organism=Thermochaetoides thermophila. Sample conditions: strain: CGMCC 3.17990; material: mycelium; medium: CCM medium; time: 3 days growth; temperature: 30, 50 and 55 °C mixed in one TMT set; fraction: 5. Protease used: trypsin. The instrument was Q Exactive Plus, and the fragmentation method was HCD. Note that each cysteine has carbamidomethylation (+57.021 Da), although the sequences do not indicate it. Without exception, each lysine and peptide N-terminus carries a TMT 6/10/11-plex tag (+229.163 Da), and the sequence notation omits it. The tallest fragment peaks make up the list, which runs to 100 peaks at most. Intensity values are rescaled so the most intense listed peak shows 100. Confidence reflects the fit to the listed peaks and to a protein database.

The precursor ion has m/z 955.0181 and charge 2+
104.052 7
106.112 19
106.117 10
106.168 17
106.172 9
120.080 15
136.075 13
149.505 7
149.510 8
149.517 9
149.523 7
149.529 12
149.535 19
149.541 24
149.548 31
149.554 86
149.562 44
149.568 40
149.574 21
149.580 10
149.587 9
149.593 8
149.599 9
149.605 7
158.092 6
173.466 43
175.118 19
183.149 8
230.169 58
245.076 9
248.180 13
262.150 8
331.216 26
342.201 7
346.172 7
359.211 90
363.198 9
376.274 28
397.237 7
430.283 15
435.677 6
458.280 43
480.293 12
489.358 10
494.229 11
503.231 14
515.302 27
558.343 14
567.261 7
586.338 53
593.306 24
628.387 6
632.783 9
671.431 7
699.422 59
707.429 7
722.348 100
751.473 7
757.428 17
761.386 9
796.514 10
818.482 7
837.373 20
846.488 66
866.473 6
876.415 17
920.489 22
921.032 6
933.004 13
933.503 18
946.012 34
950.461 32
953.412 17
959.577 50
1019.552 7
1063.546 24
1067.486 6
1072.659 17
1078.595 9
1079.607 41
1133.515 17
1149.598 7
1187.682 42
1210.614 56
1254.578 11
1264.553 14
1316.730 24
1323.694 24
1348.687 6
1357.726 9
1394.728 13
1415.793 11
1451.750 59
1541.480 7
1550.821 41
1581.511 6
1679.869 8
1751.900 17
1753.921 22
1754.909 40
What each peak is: immonium M = 104.05 | immonium F = 120.08 | y1-17 = 158.09 | y1 = 175.12 | intact tag = 230.17 | internal-DE = 245.08 | y2 = 262.15 | a1 = 331.22 | internal-ILD = 342.20 | y3-17 = 346.17 | b1 = 359.21 | y3 = 363.20 | a2 = 430.28 | b2 = 458.28 | b3 = 515.30 | a4 = 558.34 | b4 = 586.34 | y5 = 593.31 | a5 = 671.43 | b5 = 699.42 | y6 = 722.35 | y7 = 837.37 | b6 = 846.49 | precursor-18^2+ = 946.01 | y8 = 950.46 | b7 = 959.58 | y9 = 1063.55 | b8 = 1072.66 | b9 = 1187.68 | y10 = 1210.61 | b10 = 1316.73 | y11 = 1323.69 | y12 = 1394.73 | b11 = 1415.79 | y13 = 1451.75 | y14 = 1550.82
Rank 1: EVGALFILDEVMTSR (0.99)
Formula: C82[13C]4H142N19[15N]O26S
Calculated monoisotopic mass: 1908.0229 Da
Error: -0.7 ppm
Matched intensity: 53%
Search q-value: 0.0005
Source protein: Uncharacterized protein (CTHT_0049300, G0SB89)
Location: 239-253
Species: Chaetomium thermophilum
Precursor neutral mass: 1908.022 Da
Order not fixed by the main ion series: none